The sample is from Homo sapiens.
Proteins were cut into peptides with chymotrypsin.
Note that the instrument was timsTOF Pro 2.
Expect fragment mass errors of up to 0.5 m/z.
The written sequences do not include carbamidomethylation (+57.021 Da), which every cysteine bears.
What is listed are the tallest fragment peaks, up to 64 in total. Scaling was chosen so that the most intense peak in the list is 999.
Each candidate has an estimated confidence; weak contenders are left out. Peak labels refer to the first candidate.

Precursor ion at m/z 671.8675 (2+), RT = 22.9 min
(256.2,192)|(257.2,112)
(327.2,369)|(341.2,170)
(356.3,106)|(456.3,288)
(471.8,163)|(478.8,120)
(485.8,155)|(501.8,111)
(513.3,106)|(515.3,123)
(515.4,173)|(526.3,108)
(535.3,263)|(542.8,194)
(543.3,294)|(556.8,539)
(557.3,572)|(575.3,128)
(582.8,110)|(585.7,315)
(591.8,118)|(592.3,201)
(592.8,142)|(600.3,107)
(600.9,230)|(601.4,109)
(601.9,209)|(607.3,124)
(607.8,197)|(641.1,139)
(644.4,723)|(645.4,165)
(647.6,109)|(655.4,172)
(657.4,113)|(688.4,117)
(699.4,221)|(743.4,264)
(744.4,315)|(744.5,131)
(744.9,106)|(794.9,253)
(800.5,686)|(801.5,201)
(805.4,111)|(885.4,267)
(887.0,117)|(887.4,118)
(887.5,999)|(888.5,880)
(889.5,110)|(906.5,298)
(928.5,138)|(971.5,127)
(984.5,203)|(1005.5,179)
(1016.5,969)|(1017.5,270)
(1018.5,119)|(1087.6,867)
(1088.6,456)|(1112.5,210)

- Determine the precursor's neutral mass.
  The expression (m/z − 1.00728) × 2 evaluates to 1341.720 Da.

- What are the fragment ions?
  y8 (887.5) | y9 (1016.5) | y10 (1087.6) | y5 (644.4) | y7 (800.5) | b11++ (556.8) | y10 isotope (1088.6) | b4 (327.2) | b6 (543.3) | b5 (456.3) | y9 isotope (1017.5) | y6 (743.4) | y11++ (600.9) | b8 (699.4) | b11 (1112.5) | b10 (984.5) | y7 isotope (801.5) | b3 (256.2) | y4 (515.4) | y3-H2O (341.2) | y5 isotope (645.4) | b7 (600.3)

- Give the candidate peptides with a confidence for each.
  1) AAIAESGVERQVL - 0.99